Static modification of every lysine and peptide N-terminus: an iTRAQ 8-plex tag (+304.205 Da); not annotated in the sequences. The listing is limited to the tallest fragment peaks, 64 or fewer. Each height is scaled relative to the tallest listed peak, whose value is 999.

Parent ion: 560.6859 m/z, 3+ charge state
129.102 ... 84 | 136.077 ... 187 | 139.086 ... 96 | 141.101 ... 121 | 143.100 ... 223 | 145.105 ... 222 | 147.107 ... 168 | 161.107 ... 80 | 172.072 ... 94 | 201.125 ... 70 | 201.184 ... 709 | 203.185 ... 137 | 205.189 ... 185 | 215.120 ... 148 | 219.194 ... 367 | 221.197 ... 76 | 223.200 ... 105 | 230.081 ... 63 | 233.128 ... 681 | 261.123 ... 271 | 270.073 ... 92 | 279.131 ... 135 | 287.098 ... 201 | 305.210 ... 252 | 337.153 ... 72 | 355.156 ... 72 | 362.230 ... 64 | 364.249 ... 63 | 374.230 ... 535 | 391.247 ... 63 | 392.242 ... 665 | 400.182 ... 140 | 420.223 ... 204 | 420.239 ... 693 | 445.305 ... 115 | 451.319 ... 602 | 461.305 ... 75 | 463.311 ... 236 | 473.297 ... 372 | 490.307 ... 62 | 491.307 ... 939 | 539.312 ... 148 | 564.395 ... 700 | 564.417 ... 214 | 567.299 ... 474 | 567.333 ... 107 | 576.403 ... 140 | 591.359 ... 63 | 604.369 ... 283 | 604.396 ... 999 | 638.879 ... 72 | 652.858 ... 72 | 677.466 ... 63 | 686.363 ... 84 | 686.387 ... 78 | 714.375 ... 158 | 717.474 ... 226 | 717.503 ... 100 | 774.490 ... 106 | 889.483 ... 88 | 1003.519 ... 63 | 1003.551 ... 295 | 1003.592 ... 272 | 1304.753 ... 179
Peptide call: SVLIGNDIIK
Probability: 99%
Other possibilities: none close
Modifications: only the fixed ones
Calculated monoisotopic mass: 1679.0443 Da
Precursor error: -5.0 ppm
Explained intensity: 41%
Bonds covered: 8 of 9
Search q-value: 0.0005
Protein match: NDP-sugar synthase (TEU_08870, A0A097QVD8)
Organism: Thermococcus eurythermalis
Order taken from the database: N6-D7
What each peak is: 451.319 = y1, 564.395 = y2, 677.466 = y3, 392.242 = b1, 491.307 = b2, 604.396 = b3, 717.474 = b4, 774.490 = b5, 1003.592 = b7, 473.297 = b2-18, 364.249 = a1, 463.311 = a2, 576.403 = a3, 287.098 = internal GND, 400.182 = internal IGND, 305.210 = intact tag

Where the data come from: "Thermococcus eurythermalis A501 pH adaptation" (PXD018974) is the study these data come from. The biological source of the sample is Thermococcus eurythermalis. Sample details: strain: A501; material: cells; medium: Thermococcales rich medium; time: mid-exponential phase; mixed conditions: pH 4, pH 7 (control), pH 9; genome: CP008887-CP008888. Protein cleavage by trypsin. Tandem mass spectra were obtained on TripleTOF 5600.